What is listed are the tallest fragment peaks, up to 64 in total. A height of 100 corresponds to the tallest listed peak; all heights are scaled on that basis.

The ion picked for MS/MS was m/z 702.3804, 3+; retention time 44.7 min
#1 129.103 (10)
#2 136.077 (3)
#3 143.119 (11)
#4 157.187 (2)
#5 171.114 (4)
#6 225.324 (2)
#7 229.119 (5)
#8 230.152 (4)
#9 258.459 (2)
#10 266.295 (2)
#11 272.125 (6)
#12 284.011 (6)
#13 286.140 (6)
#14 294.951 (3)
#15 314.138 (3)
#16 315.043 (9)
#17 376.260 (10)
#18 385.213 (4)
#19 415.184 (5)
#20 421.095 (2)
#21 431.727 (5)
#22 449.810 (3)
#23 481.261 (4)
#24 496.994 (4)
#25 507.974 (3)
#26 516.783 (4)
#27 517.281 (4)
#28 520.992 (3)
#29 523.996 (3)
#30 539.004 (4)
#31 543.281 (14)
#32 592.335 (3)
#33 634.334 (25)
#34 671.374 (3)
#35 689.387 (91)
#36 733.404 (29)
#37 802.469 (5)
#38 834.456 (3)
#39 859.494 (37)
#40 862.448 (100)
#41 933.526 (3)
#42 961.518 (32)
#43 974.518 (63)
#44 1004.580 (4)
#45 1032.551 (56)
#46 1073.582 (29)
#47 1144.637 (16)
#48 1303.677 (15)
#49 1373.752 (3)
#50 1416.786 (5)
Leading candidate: RINSYVEVAVDGLPSETKK - high
Formula: C92H153N25O31
Explained intensity: 91%
Protein match: NEDD4-like E3 ubiquitin-protein ligase WWP2 (WWP2, O00308)
Residues: 37-55
Protein's organism: Homo sapiens
Measured neutral mass: 2104.119 Da
Residues the ladder does not order: R1-Y5, S15-E16, T17-K19
Fragment annotation: 376.260 (y3 +TKK); 592.335 (y5 +SE); 689.387 (y6 +P); 802.469 (y7 +L); 859.494 (y8 +G); 974.518 (y9 +D); 1073.582 (y10 +V); 1144.637 (y11 +A); 634.334 (b5); 733.404 (b6 +V); 862.448 (b7 +E); 431.727 (b7²⁺); 961.518 (b8 +V); 481.261 (b8²⁺); 1032.551 (b9 +A); 516.783 (b9²⁺); 1303.677 (b12 +VDG); 129.103 (y1-H2O); 671.374 (y6-H2O); 834.456 (a7); 933.526 (a8); 143.119 (int(VA-CO)); 171.114 (int(VA)); 229.119 (int(VE)); 230.152 (int(TK)); 272.125 (int(VDG)); 286.140 (int(AVD)); 314.138 (int(PSE)); 385.213 (int(VAVD)); 415.184 (int(PSET)); 543.281 (int(PSETK)); 136.077 (immonium Y); 517.281 (b9²⁺ isotope)

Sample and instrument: Material from Homo sapiens was analysed. Precursors were fragmented using HCD.